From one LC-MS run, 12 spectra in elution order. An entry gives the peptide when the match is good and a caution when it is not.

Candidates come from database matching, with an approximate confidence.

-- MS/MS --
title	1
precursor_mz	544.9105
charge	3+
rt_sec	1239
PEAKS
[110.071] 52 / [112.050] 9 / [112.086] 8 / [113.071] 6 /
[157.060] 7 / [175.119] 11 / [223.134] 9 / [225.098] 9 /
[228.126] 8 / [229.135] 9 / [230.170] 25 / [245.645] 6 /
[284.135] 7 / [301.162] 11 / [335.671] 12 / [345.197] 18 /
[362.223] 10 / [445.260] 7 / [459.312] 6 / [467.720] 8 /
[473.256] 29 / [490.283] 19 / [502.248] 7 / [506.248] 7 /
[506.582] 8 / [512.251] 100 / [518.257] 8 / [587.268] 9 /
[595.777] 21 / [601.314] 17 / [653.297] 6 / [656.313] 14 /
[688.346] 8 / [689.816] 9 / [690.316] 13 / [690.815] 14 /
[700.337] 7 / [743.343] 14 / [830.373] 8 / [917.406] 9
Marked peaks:
175.119  y1
345.197  b1
473.256  b2
601.314  b3
688.346  b4
301.162  y3-H3PO4
229.135  y4-H3PO4++
467.720  y9-H3PO4++
595.777  y11-H3PO4++
445.260  a2
512.251  precursor-H3PO4+++
112.086  imm R-NH3
230.170  cleaved tag
Best hit: (+229.16)-DQQSSSSERGS(+79.97)R (confidence 45%); alternatively (+229.16)-DQQSSSS(+79.97)ERGSR (confidence 20%); alternatively (+229.16)-DQQSS(+79.97)SSERGSR (confidence 15%); alternatively (+229.16)-DQQSSS(+79.97)SERGSR (confidence 15%)
Positional isomers that this scan does not fully resolve.
Taxon: Homo sapiens
Precursor neutral mass: 1631.710 Da

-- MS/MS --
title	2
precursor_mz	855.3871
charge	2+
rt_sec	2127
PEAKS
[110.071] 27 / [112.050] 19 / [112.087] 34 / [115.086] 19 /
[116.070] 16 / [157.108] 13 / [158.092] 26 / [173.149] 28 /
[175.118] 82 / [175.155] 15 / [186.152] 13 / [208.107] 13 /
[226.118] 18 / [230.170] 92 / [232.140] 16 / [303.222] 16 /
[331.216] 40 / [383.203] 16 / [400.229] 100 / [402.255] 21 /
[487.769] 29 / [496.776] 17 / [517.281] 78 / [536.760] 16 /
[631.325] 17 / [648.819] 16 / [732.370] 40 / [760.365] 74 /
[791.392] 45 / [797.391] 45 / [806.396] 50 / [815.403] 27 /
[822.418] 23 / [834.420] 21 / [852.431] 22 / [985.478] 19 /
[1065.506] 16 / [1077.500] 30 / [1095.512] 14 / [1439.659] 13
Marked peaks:
175.118  y1
232.140  y2
400.229  y4
331.216  b1
402.255  b2
517.281  b3
631.325  b5
760.365  b6
985.478  b9
157.108  y1-H2O
158.092  y1-NH3
383.203  y4-NH3
852.431  y10-H3PO4
1095.512  y13-H3PO4
303.222  a1
732.370  a6
806.396  precursor-H3PO4++
226.118  PAG internal
112.087  imm R-NH3
230.170  cleaved tag
Best hit: (+229.16)-TADGGEPAGASS(+79.97)PAGR (confidence 85%); alternatively (+229.16)-TADGGEPAGAS(+79.97)SPAGR (confidence 15%)
Positional isomers that this scan does not fully resolve.
Taxon: Homo sapiens
Precursor neutral mass: 1708.760 Da

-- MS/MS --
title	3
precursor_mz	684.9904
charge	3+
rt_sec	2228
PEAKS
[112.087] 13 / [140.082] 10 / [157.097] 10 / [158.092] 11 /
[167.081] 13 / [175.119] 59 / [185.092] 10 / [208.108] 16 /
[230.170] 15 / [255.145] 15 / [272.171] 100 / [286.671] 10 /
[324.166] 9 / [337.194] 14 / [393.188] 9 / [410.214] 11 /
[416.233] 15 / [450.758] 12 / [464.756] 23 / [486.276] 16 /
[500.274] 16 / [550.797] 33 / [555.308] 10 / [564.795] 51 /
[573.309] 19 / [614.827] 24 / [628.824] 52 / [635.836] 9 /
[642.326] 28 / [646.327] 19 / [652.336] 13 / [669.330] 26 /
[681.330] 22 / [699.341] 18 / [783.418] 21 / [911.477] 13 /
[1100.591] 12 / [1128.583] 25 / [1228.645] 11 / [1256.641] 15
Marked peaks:
175.119  y1
272.171  y2
416.233  b2
286.671  b3++
464.756  b6++
500.274  b7++
1128.583  b8
564.795  b8++
1256.641  b9
628.824  b9++
158.092  y1-NH3
255.145  y2-NH3
699.341  y7-H3PO4
555.308  b3-NH3
783.418  b5-NH3
911.477  b6-NH3
1100.591  a8
1228.645  a9
652.336  precursor-H3PO4+++
157.097  PS-CO internal
167.081  PS-H2O internal
185.092  PS internal
112.087  imm R-NH3
230.170  cleaved tag
Best hit: (+229.16)-ADREVQAEQPSSSS(+79.97)PR (confidence 75%); alternatively (+229.16)-ADREVQAEQPSS(+79.97)SSPR (confidence 10%); alternatively (+229.16)-ADREVQAEQPS(+79.97)SSSPR (confidence 10%); alternatively (+229.16)-ADREVQAEQPSSS(+79.97)SPR (confidence 5%)
Positional isomers that this scan does not fully resolve.
Taxon: Homo sapiens
Precursor neutral mass: 2051.949 Da

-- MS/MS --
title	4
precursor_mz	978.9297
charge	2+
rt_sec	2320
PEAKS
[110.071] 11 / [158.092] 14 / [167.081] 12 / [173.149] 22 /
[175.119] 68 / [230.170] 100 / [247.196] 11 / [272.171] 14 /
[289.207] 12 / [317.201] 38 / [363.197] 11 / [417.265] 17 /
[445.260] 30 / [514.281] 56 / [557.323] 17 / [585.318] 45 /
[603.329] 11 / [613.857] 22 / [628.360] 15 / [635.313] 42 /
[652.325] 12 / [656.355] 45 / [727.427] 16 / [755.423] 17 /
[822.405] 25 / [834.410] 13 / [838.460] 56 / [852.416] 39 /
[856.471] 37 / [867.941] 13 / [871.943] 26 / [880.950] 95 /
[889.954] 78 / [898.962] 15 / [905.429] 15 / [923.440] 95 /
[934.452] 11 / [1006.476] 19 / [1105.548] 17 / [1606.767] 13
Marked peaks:
175.119  y1
363.197  y3
652.325  y6
923.440  y9
317.201  b1
445.260  b2
158.092  y1-NH3
905.429  y9-H2O
1006.476  y10-H3PO4
1105.548  y11-H3PO4
514.281  b3-H3PO4
585.318  b4-H3PO4
656.355  b5-H3PO4
755.423  b6-H3PO4
289.207  a1
417.265  a2
230.170  cleaved tag
Best hit: (+229.16)-SQS(+79.97)AAVT(+79.97)PSSTTSSTR (confidence 50%); alternatively (+229.16)-SQS(+79.97)AAVTPSS(+79.97)TTSSTR (confidence 25%); alternatively (+229.16)-SQS(+79.97)AAVTPS(+79.97)STTSSTR (confidence 20%)
Positional isomers that this scan does not fully resolve.
Taxon: Homo sapiens
Precursor neutral mass: 1955.845 Da

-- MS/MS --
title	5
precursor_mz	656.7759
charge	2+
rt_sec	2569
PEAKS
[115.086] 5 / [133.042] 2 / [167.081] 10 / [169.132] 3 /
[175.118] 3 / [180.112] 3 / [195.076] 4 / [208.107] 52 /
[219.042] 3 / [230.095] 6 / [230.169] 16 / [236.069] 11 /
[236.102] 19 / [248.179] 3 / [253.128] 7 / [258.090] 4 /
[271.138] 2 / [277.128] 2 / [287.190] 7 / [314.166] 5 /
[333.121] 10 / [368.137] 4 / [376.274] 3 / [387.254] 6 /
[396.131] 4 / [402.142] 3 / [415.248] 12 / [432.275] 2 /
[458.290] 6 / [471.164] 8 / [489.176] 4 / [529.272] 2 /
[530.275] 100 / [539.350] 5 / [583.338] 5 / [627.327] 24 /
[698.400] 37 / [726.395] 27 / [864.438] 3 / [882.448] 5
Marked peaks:
236.069  y2
333.121  y3
287.190  b1
415.248  b2
530.275  b3
627.327  b4
726.395  b5
402.142  y4-H3PO4
489.176  y5-H3PO4
882.448  b7-H3PO4
387.254  a2
698.400  a5
230.095  PC(+57.02)-CO internal
258.090  PC(+57.02) internal
133.042  imm C(cam)
230.169  cleaved tag
Best hit: (+229.16)-GQDPVSS(+79.97)PC(+57.02)G (confidence 95%)
Taxon: Homo sapiens
Precursor neutral mass: 1311.537 Da

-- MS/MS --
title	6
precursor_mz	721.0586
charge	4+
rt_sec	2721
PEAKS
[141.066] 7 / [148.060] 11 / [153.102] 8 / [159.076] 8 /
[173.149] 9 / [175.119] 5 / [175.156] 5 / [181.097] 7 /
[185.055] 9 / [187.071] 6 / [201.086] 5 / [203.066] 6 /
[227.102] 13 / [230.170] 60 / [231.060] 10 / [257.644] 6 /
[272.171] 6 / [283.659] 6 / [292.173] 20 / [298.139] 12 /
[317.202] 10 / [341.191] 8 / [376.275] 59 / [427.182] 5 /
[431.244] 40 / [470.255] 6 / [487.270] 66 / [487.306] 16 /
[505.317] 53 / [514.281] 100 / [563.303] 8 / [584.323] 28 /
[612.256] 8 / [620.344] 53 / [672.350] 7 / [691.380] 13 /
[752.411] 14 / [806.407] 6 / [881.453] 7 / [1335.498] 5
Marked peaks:
376.275  y1
505.317  y2
620.344  y3
691.380  y4
806.407  y5
317.202  b1
431.244  b2
612.256  b3
487.306  y2-H2O
514.281  b3-H3PO4
159.076  DA-CO internal
187.071  DA internal
203.066  DD-CO internal
231.060  DD internal
230.170  cleaved tag
Best hit: (+229.16)-SNT(+79.97)PM(+15.99)GDK(+229.16)DDDDDDDADEK(+229.16) (confidence 90%)
Taxon: Homo sapiens
Precursor neutral mass: 2880.205 Da

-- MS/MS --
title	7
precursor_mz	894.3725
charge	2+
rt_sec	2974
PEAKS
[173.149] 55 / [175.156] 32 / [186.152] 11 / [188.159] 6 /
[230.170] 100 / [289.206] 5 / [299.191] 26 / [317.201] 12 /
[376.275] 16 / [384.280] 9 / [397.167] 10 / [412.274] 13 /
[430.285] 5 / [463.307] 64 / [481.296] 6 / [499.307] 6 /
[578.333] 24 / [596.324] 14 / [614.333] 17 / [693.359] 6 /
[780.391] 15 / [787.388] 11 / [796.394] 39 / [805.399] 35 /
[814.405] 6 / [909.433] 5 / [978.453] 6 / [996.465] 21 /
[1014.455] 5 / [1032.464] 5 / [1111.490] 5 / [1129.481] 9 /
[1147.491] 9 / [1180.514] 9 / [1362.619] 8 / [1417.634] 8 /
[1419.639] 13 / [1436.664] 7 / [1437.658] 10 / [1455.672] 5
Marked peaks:
376.275  y1
463.307  y2
578.333  y3
693.359  y4
780.391  y5
909.433  y6
397.167  b1
978.453  y7-H3PO4
1180.514  y9-H3PO4
412.274  b2-H3PO4
499.307  b3-H3PO4
614.333  b4-H3PO4
230.170  cleaved tag
Best hit: (+229.16)-S(+79.97)LSDS(+79.97)ESDDSK(+229.16) (confidence 70%); alternatively (+229.16)-SLS(+79.97)DS(+79.97)ESDDSK(+229.16) (confidence 25%); alternatively (+229.16)-S(+79.97)LS(+79.97)DSESDDSK(+229.16) (confidence 5%)
Positional isomers that this scan does not fully resolve.
Taxon: Homo sapiens
Precursor neutral mass: 1786.730 Da

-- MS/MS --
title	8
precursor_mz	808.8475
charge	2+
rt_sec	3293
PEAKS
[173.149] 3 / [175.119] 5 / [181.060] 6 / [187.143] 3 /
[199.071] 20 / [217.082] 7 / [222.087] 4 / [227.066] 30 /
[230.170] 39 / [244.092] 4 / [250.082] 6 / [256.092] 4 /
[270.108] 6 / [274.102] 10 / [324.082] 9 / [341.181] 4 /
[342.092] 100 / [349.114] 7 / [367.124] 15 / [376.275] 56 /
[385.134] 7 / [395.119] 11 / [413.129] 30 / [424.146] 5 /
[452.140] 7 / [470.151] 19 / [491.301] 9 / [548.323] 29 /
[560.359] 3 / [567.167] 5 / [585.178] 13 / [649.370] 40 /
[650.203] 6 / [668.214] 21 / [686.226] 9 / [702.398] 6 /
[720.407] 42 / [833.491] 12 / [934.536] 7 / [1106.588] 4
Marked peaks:
376.275  y1
491.301  y2
548.323  y3
649.370  y4
720.407  y5
833.491  y6
934.536  y7
1106.588  y9
702.398  y5-H2O
227.066  b2-H3PO4
342.092  b3-H3PO4
413.129  b4-H3PO4
470.151  b5-H3PO4
585.178  b6-H3PO4
686.226  b7-H3PO4
199.071  DT-H2O internal
217.082  DT internal
244.092  DAG internal
256.092  GDT-H2O internal
274.102  GDT internal
230.170  cleaved tag
Best hit: (+42.01)-S(+79.97)DDAGDTLATGDK(+229.16) (confidence 99%)
Taxon: Homo sapiens
Precursor neutral mass: 1615.680 Da

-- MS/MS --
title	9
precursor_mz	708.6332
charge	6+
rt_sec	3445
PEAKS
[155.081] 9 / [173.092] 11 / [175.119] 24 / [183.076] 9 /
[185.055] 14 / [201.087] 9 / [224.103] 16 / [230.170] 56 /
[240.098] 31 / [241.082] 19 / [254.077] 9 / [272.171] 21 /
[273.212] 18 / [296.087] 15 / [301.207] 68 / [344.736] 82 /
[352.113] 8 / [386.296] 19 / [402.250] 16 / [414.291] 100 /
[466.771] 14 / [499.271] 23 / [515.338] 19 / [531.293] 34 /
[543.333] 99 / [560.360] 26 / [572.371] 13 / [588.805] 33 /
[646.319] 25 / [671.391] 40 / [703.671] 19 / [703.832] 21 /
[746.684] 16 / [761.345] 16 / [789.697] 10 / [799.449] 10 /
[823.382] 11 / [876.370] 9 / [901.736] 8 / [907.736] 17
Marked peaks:
175.119  y1
344.736  y4++
402.250  y5++
466.771  y6++
531.293  y7++
588.805  y8++
646.319  y9++
703.832  y10++
761.345  y11++
876.370  y13++
703.671  y14+++
746.684  y15+++
789.697  y16+++
823.382  y17+++
301.207  b1
414.291  b2
543.333  b3
671.391  b4
799.449  b5
572.371  y3-NH3
273.212  a1
386.296  a2
515.338  a3
173.092  EA-CO internal
183.076  EA-H2O internal
201.087  EA internal
230.170  cleaved tag
Best hit: (+229.16)-ALEQQEAES(+79.97)DS(+79.97)SDTEEK(+229.16)DDDDDDEEDVGK(+229.16)R (confidence 20%); alternatively (+229.16)-ALEQQEAES(+79.97)DSS(+79.97)DTEEK(+229.16)DDDDDDEEDVGK(+229.16)R (confidence 20%); alternatively (+229.16)-ALEQQEAESDS(+79.97)S(+79.97)DTEEK(+229.16)DDDDDDEEDVGK(+229.16)R (confidence 20%); alternatively (+229.16)-ALEQQEAES(+79.97)DSSDT(+79.97)EEK(+229.16)DDDDDDEEDVGK(+229.16)R (confidence 15%)
Positional isomers that this scan does not fully resolve.
Precursor neutral mass: 4245.756 Da

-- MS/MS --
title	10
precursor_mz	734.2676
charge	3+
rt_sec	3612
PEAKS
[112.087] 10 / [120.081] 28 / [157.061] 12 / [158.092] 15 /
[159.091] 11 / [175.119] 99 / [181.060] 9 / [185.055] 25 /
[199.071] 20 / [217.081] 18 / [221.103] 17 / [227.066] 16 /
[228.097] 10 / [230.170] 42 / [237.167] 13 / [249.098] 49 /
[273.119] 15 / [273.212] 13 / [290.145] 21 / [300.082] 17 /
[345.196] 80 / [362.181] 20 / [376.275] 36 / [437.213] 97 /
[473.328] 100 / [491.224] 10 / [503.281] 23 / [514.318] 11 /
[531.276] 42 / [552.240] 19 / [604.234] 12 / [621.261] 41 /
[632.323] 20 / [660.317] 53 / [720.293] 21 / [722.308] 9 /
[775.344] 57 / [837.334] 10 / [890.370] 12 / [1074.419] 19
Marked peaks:
175.119  y1
290.145  y2
437.213  y3
345.196  b1
531.276  b2
660.317  b3
775.344  b4
890.370  b5
158.092  y1-NH3
273.119  y2-NH3
621.261  y5-NH3
1074.419  b7-H3PO4
503.281  a2
632.323  a3
112.087  imm R-NH3
120.081  imm F
159.091  imm W
230.170  cleaved tag
Best hit: (+229.16)-DWEDDS(+79.97)DEDM(+15.99)SNFDR (confidence 70%); alternatively (+229.16)-DWEDDSDEDM(+15.99)S(+79.97)NFDR (confidence 25%)
Positional isomers that this scan does not fully resolve.
Taxon: Homo sapiens
Precursor neutral mass: 2199.781 Da

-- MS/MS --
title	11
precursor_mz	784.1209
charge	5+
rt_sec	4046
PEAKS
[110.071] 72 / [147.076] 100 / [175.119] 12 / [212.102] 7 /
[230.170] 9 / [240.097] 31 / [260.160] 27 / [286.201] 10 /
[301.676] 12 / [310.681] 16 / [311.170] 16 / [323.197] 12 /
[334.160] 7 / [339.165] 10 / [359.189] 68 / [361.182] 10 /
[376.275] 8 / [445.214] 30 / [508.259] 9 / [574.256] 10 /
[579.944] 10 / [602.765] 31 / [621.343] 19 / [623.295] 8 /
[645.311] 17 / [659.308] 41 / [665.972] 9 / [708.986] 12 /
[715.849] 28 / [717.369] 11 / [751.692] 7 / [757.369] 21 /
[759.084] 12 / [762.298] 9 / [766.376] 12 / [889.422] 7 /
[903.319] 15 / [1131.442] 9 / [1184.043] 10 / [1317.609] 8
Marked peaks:
147.076  y1
260.160  y2
301.676  b3++
717.369  b4
359.189  b4++
889.422  b6
445.214  b6++
574.256  b8++
602.765  b9++
1317.609  b10
659.308  b10++
715.849  b11++
766.376  b12++
1131.442  y11-NH3
757.369  b5-NH3
1184.043  b19-H3PO4++
110.071  imm H
230.170  cleaved tag
Best hit: (+229.16)-TRDDGDEEGLLTHS(+79.97)EEELEHS(+79.97)QDTDADDGALQ (confidence 35%); alternatively (+229.16)-TRDDGDEEGLLT(+79.97)HSEEELEHS(+79.97)QDTDADDGALQ (confidence 25%); alternatively (+229.16)-TRDDGDEEGLLTHS(+79.97)EEELEHSQDT(+79.97)DADDGALQ (confidence 10%); alternatively (+229.16)-TRDDGDEEGLLT(+79.97)HSEEELEHSQDT(+79.97)DADDGALQ (confidence 10%)
Positional isomers that this scan does not fully resolve.
Taxon: Homo sapiens
Precursor neutral mass: 3915.568 Da

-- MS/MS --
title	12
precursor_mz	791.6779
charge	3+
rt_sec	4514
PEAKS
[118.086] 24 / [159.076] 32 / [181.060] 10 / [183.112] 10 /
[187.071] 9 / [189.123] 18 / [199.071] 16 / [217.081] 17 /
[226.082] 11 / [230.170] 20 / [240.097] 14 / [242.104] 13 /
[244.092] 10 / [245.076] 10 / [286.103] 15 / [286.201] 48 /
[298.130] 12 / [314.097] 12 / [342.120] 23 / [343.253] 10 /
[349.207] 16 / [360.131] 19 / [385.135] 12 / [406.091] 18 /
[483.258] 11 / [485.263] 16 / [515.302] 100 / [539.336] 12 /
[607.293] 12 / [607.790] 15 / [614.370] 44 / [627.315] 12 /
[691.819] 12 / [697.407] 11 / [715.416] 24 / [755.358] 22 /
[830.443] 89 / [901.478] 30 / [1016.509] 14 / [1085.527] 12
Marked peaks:
118.086  y1
189.123  y2
343.253  b1
515.302  b3
614.370  b4
715.416  b5
830.443  b6
901.478  b7
1016.509  b8
697.407  b5-H2O
1085.527  b9-H3PO4
159.076  SA internal
187.071  DA internal
199.071  TD-H2O internal
217.081  TD internal
226.082  EN-H2O internal
244.092  EN internal
245.076  DE internal
230.170  cleaved tag
Best hit: (+229.16)-LGDVTDADS(+79.97)EADENEQVSAV (confidence 90%); alternatively (+229.16)-LGDVTDADSEADENEQVS(+79.97)AV (confidence 5%)
Positional isomers that this scan does not fully resolve.
Taxon: Homo sapiens
Precursor neutral mass: 2372.012 Da

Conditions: Species of origin: Homo sapiens. Sample conditions: material: biliary tract cancer cells; strain: KKU-100; time: 15 min; extract: Fe(III)-IMAC phosphopeptide enrichment. Protease used: trypsin. MS used: Q Exactive.